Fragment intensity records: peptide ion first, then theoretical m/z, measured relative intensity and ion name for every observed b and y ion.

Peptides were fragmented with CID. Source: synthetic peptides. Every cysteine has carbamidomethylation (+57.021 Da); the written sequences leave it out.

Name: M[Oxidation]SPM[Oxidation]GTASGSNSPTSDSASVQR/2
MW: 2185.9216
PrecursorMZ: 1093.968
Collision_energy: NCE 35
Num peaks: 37
332.127 5 b_3+
402.246 26 y_3+
479.163 12 b_4+
489.278 145 y_4+
536.184 9 b_5+
560.315 76 y_5+
637.232 28 b_6+
647.347 206 y_6+
708.269 33 b_7+
740.337 7 y_15++
762.374 71 y_7+
795.301 43 b_8+
826.380 5 y_17++
849.406 122 y_8+
852.323 8 b_9+
939.355 23 b_10+
950.454 59 y_9+
976.934 999 y_20++
1020.450 44 y_21++
1047.506 373 y_10+
1053.398 247 b_11+
1134.539 266 y_11+
1140.430 83 b_12+
1248.582 111 y_12+
1335.614 51 y_13+
1338.530 63 b_14+
1392.635 229 y_14+
1479.667 245 y_15+
1540.589 79 b_16+
1550.704 108 y_16+
1627.621 8 b_17+
1651.752 17 y_17+
1698.658 50 b_18+
1708.773 78 y_18+
1785.690 3 b_19+
1884.759 27 b_20+
1952.861 7 y_20+

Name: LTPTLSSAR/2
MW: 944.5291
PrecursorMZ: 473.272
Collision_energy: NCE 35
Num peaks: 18
175.119 2 y_1+
215.139 90 b_2+
246.156 2 y_2+
267.156 1 y_5++
312.192 1 b_3+
333.188 9 y_3+
366.206 999 y_7++
413.239 4 b_4+
416.730 7 y_8++
420.220 24 y_4+
526.324 17 b_5+
533.304 7 y_5+
613.356 6 b_6+
634.352 4 y_6+
700.388 2 b_7+
731.405 277 y_7+
771.425 2 b_8+
832.452 1 y_8+

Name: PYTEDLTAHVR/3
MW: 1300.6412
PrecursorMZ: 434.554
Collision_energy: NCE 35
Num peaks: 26
137.597 1 y_2++
175.119 51 y_1+
206.127 60 y_3++
241.645 71 y_4++
261.123 131 b_2+
274.187 67 y_2+
292.169 118 y_5++
362.171 38 b_3+
406.225 142 y_7++
411.246 207 y_3+
470.746 58 y_8++
482.283 252 y_4+
491.214 19 b_4+
514.738 114 b_9++
521.270 999 y_9++
564.272 23 b_10++
583.331 151 y_5+
602.801 317 y_10++
606.241 211 b_5+
696.415 29 y_6+
719.325 66 b_6+
811.442 41 y_7+
820.372 10 b_7+
891.409 3 b_8+
940.485 19 y_8+
1028.468 1 b_9+

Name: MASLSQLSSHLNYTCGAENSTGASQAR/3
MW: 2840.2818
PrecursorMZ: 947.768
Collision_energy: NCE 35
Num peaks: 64
290.117 10 b_3+
295.156 6 y_6++
345.680 5 y_7++
374.215 84 y_3+
389.196 12 y_8++
403.201 25 b_4+
446.218 26 y_9++
461.247 521 y_4+
490.233 22 b_5+
532.284 212 y_5+
574.768 30 y_12++
578.295 15 b_11++
589.305 633 y_6+
618.292 39 b_6+
635.316 106 b_12++
654.784 97 y_13++
690.353 522 y_7+
705.307 475 y_14++
716.848 323 b_13++
731.376 86 b_7+
767.372 207 b_14++
777.385 474 y_8+
786.839 250 y_15++
818.408 52 b_8+
843.860 137 y_16++
847.387 187 b_15++
875.898 213 b_16++
891.428 684 y_9+
900.402 65 y_17++
905.440 138 b_9+
911.417 644 b_17++
975.938 452 b_18++
1020.470 612 y_10+
1032.959 473 b_19++
1042.499 72 b_10+
1055.964 193 y_20++
1076.475 470 b_20++
1091.508 164 y_11+
1112.506 165 y_21++
1126.999 395 b_21++
1148.529 393 y_12+
1155.510 298 b_22++
1155.583 298 b_11+
1176.535 78 y_22++
1191.028 999 b_23++
1220.051 240 y_23++
1234.544 264 b_24++
1269.626 377 b_12+
1276.593 35 y_24++
1298.574 420 b_25++
1308.560 203 y_13+
1320.109 53 y_25++
1334.092 383 b_26++
1355.628 50 y_26++
1409.607 190 y_14+
1432.689 565 b_13+
1533.737 172 b_14+
1572.671 24 y_15+
1686.714 11 y_16+
1693.767 77 b_15+
1750.789 13 b_16+
1821.826 10 b_17+
1936.857 3 y_18+
1950.868 10 b_18+

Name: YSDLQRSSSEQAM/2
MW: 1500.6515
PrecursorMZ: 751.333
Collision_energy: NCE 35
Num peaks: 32
221.095 19 y_2+
251.103 18 b_2+
349.154 79 y_3+
366.130 86 b_3+
382.190 4 b_6++
448.201 2 y_8++
469.222 16 b_8++
478.197 34 y_4+
479.214 59 b_4+
512.230 10 y_9++
565.229 66 y_5+
568.772 108 y_10++
577.260 93 b_10++
607.272 82 b_5+
626.285 26 y_11++
641.289 898 b_11++
652.261 44 y_6+
669.801 43 y_12++
676.807 999 b_12++
739.293 45 y_7+
763.373 260 b_6+
850.405 155 b_7+
895.394 200 y_8+
937.437 307 b_8+
1023.452 148 y_9+
1024.469 231 b_9+
1136.536 60 y_10+
1153.512 390 b_10+
1251.563 50 y_11+
1281.571 168 b_11+
1338.595 4 y_12+
1352.608 30 b_12+

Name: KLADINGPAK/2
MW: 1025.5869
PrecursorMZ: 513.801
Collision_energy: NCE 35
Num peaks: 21
147.113 8 y_1+
218.150 11 y_2+
242.186 82 b_2+
271.171 1 b_5++
300.179 8 y_6++
313.223 49 b_3+
315.203 38 y_3+
328.192 40 b_6++
372.224 90 y_4+
405.229 21 b_8++
428.250 257 b_4+
486.267 146 y_5+
541.334 48 b_5+
599.351 392 y_6+
655.377 29 b_6+
712.399 36 b_7+
714.378 214 y_7+
785.415 999 y_8+
809.452 15 b_8+
880.489 133 b_9+
898.499 869 y_9+

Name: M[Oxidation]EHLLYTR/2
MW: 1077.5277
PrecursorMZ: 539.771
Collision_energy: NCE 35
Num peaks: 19
175.119 37 y_1+
264.118 1 b_4++
276.167 119 y_2+
277.085 51 b_2+
333.203 21 y_5++
401.732 999 y_6++
402.191 999 b_6++
414.144 143 b_3+
439.230 383 y_3+
452.715 22 b_7++
466.253 30 y_7++
527.228 196 b_4+
552.314 593 y_4+
640.312 187 b_5+
665.398 446 y_5+
802.457 345 y_6+
803.376 217 b_6+
904.423 37 b_7+
931.500 48 y_7+

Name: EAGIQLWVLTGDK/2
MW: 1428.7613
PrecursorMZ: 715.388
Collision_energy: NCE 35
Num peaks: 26
258.108 22 b_3+
262.140 17 y_2+
319.161 130 y_3+
371.193 69 b_4+
409.724 3 y_7++
420.209 310 y_4+
466.266 2 y_8++
499.251 55 b_5+
530.295 64 y_9++
533.293 399 y_5+
586.837 28 y_10++
612.335 146 b_6+
615.348 38 y_11++
632.361 536 y_6+
650.867 16 y_12++
798.414 101 b_7+
818.441 999 y_7+
897.483 105 b_8+
931.525 692 y_8+
1010.567 130 b_9+
1059.583 885 y_9+
1111.615 65 b_10+
1168.636 11 b_11+
1172.667 26 y_10+
1229.689 129 y_11+
1283.663 24 b_12+

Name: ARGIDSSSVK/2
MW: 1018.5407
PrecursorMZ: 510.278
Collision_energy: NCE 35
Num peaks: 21
147.113 109 y_1+
228.146 146 b_2+
246.181 182 y_2+
254.142 71 y_5++
257.143 101 b_5++
285.167 49 b_3+
333.213 225 y_3+
344.175 66 b_7++
387.691 102 b_8++
396.709 93 y_8++
398.251 135 b_4+
420.245 157 y_4+
474.759 277 y_9++
513.278 63 b_5+
600.310 229 b_6+
622.304 185 y_6+
687.342 174 b_7+
735.388 9 y_7+
774.374 664 b_8+
792.410 223 y_8+
873.442 999 b_9+

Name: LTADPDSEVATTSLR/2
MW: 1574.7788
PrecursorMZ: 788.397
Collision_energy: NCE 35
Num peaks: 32
286.176 6 b_3+
288.203 101 y_2+
374.222 4 y_7++
375.235 75 y_3+
401.203 341 b_4+
438.743 4 y_8++
476.283 135 y_4+
482.259 6 y_9++
498.256 17 b_5+
577.330 231 y_5+
588.299 493 y_11++
613.283 38 b_6+
645.812 167 y_12++
648.367 392 y_6+
681.331 64 y_13++
700.315 45 b_7+
731.855 84 y_14++
747.436 248 y_7+
829.357 81 b_8+
876.479 213 y_8+
928.426 121 b_9+
963.511 142 y_9+
999.463 65 b_10+
1078.537 67 y_10+
1100.511 28 b_11+
1175.590 999 y_11+
1201.558 23 b_12+
1288.590 8 b_13+
1290.617 149 y_12+
1361.654 138 y_13+
1401.674 9 b_14+
1462.702 6 y_14+